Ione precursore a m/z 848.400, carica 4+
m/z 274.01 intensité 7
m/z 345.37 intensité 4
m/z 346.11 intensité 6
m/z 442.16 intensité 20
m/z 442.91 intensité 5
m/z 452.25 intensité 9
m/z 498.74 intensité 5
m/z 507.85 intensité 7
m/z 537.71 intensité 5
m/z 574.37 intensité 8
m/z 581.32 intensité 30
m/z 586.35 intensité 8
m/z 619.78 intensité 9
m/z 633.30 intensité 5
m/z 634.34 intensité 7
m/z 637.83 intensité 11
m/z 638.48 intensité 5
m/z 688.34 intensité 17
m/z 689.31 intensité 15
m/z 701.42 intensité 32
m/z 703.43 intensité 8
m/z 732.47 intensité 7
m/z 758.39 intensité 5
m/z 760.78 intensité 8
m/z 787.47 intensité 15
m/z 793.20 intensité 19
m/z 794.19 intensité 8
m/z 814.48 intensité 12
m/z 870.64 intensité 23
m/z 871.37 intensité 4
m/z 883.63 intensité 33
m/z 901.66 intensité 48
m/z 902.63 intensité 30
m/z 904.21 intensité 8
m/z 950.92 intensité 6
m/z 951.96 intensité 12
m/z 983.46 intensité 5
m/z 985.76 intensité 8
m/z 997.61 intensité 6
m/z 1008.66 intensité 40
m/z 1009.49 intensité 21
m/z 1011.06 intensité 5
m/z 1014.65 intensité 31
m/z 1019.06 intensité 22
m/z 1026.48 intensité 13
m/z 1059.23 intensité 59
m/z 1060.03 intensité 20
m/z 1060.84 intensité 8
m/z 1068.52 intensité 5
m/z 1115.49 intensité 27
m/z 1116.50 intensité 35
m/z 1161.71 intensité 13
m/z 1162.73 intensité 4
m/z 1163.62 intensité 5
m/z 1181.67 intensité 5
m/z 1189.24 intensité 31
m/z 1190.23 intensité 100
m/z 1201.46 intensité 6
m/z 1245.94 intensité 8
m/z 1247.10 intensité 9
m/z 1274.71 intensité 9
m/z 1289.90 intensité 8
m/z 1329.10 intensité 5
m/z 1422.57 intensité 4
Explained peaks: 574.37 y4+ | 1026.48 y7+ | 1422.57 y11+ | 901.66 y14++ | 950.92 y15++ | 1008.66 y16++ | 1059.23 y17++ | 1115.49 y18++ | 1189.24 y19++ | 793.20 y19+++ | 1245.94 y20++ | 345.37 b1+ | 586.35 b3+ | 701.42 b4+ | 814.48 b5+ | 1014.65 b7+ | 507.85 b7++ | 1161.71 b8+ | 1274.71 b9+ | 1329.10 b21++ | 997.61 b7-NH3+ | 1162.73 b8+ isotope
Top candidate: [TMT6plex]-DLQDLSIFITN[Deamidated]VTYN[Deamidated]HSGDYEC[Carbamidomethyl]HVYR, 95%
Mods: a TMT 6/10/11-plex tag on the N-terminus, deamidation on N11, deamidation on N15 and carbamidomethylation on C22 | Formula: C147[13C]4H221N36[15N]O50S | Intensity explained: 40% | Cleavages seen: 15 of 25 | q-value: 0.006 | Precursor neutral mass: 3389.571 Da | Residues the ladder does not order: L2-Q3, T13-N15, H16-D19, Y20-E21, H23-R26

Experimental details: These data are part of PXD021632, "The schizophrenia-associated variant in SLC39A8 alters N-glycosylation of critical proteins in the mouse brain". Experimental condition: organism: Mus musculus; material: cerebral cortex; time: adult; extract: N-glycopeptides (HILIC and multi-lectin enrichment, PNGase F deglycosylated); fraction: 8. Proteins were subjected to digestion with trypsin. Instrument: Orbitrap Fusion Lumos, CID. Fragments were measured at unit resolution, so match them within 0.5 m/z.